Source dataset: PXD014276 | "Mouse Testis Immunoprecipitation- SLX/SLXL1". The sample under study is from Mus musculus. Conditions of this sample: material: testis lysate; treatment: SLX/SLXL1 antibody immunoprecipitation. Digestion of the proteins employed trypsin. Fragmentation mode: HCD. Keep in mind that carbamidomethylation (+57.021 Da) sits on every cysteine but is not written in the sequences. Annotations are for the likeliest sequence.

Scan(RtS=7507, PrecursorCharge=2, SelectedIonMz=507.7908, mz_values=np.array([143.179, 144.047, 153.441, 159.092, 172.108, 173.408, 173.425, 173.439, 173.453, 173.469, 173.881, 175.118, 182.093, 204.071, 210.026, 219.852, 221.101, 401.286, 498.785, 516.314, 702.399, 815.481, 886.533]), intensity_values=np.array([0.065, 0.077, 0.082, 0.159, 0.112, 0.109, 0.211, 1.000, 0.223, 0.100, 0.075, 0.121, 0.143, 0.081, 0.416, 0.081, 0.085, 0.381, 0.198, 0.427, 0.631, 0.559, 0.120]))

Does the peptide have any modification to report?
No, none to report.

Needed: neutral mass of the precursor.
1013.567 Da, where the mass equals 2 times (m/z − 1.00728).

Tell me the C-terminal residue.
R (arginine).

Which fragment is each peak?
175.12 is y(1), 401.29 is y(3), 516.31 is y(4), 702.40 is y(5), 815.48 is y(6), 182.09 is b(2)-H2O, 172.11 is a(2), 498.79 is precursor-H2O++, 159.09 is imm W

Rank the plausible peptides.
QALWDLIR (confidence 0.99)

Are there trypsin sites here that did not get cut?
Zero missed sites.